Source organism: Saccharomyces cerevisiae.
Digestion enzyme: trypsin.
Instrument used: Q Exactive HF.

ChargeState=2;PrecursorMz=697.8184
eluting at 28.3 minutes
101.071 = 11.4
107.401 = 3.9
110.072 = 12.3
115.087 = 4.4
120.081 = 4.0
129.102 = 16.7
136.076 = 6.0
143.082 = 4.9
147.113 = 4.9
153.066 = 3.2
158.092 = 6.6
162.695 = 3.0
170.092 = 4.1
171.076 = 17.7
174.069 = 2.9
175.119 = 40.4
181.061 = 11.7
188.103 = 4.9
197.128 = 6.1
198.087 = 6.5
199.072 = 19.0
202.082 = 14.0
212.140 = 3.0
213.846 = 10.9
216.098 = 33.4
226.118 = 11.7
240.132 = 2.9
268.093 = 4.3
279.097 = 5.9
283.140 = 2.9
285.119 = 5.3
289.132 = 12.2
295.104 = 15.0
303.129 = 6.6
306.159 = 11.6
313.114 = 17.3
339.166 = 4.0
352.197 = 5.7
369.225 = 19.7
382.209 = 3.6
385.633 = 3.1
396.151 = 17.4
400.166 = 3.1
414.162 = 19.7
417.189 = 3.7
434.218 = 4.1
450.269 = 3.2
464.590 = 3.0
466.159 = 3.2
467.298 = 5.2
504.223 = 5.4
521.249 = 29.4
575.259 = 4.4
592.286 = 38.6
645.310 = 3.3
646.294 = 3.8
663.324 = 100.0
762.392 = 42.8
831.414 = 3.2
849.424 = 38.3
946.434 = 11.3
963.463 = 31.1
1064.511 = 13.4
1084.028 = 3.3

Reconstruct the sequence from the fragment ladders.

The precursor appears at m/z 697.8184 with charge 2+; its neutral mass is 1393.622 Da.

y series | from C-terminus | start H2O + H+ (19.018):
y1 175.119: +156.101 = R
y2 306.159: +131.040 = M
y3 434.218: +128.059 = Q
y4 521.249: +87.031 = S
y5 592.286: +71.037 = A
y6 663.324: +71.038 = A
y7 762.392: +99.068 = V
y8 849.424: +87.032 = S
y9 963.463: +114.039 = N
y10 1064.511: +101.048 = T
Step from the final y ion to the whole peptide (MH+): 330.12 = an open gap

Reading, N- to C-terminus: {330.12}TNSVAASQMR (unresolved stretches are given as masses).

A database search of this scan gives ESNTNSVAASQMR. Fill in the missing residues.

- ESN: calculated 330.118, observed 330.12
Whole peptide: calculated 1393.626 Da, measured 1393.622.

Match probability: 99%
Assigned peaks: 663.324 y6, 762.392 y7, 175.119 y1, 592.286 y5, 849.424 y8, 216.098 int. NT, 963.463 y9, 521.249 y4, 414.162 b4-H2O, 199.072 b2-H2O, 313.114 b3-H2O, 202.082 int. SN, 1064.511 y10, 289.132 y2-NH3, 306.159 y2, 101.071 Q immonium, 946.434 y9-NH3, 303.129 a3, 158.092 y1-NH3, 198.087 int. NT-H2O, 504.223 y4-NH3, 143.082 int. AA, 188.103 int. NT-CO, 115.087 int. AA-CO, 575.259 y5-NH3, 434.218 y3, 646.294 y6-NH3, 417.189 y3-NH3, 645.310 y6-H2O, 831.414 y8-H2O